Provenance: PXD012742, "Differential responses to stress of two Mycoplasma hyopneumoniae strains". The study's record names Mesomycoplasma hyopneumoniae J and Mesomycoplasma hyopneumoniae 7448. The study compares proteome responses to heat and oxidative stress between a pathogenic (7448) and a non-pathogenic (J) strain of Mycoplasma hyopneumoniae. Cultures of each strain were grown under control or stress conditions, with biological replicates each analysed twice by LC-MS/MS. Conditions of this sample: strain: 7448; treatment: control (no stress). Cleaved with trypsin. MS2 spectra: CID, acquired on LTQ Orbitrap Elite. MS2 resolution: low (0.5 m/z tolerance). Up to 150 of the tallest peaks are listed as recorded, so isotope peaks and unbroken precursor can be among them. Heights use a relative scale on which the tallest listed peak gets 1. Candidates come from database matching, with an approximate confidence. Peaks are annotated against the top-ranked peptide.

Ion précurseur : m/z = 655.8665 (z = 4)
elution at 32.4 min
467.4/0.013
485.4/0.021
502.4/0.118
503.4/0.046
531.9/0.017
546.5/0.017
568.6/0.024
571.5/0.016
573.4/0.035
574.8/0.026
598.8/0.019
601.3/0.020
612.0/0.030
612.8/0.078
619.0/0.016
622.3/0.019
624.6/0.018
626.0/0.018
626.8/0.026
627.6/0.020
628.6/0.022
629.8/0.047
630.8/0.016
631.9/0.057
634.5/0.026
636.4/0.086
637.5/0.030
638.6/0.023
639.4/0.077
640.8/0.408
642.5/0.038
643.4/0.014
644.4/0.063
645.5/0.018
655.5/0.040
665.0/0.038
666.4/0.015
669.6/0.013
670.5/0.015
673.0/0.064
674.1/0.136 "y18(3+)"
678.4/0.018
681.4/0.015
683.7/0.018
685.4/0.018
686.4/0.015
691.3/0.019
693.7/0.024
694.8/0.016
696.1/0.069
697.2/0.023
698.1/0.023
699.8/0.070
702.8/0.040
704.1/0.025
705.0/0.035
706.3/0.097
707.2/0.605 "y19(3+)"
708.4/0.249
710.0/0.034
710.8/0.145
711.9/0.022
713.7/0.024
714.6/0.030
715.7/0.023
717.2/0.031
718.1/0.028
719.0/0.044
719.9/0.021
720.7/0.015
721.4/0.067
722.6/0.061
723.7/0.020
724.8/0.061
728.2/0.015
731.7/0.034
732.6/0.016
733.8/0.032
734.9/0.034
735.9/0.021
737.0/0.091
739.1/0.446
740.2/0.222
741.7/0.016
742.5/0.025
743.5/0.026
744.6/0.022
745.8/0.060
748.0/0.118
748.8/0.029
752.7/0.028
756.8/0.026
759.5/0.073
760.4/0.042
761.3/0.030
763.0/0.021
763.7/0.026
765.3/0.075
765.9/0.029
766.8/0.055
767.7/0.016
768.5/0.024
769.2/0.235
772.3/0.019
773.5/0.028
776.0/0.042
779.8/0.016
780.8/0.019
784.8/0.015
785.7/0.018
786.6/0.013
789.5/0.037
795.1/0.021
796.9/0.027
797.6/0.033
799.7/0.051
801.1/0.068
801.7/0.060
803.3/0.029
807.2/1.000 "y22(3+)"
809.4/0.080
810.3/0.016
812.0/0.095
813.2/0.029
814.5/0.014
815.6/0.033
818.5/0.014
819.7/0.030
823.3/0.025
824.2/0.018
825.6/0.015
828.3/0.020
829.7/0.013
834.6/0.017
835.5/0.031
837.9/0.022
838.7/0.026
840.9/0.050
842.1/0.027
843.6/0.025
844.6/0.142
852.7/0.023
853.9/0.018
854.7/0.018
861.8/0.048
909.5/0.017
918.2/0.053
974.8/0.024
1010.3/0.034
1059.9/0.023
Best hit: TTNSVVAIIENQKPVVLENPNGKR
Confidence: probable, 95%
Mods: none | Chemical formula: C113H194N34O37 | Share of listed intensity explained: 21% | Cleavages seen: 3 of 23 | Protein's organism: Mesomycoplasma hyopneumoniae | Specificity: one end was not made by the enzyme | Residues whose order the peaks leave open: N3-V5, A7-R24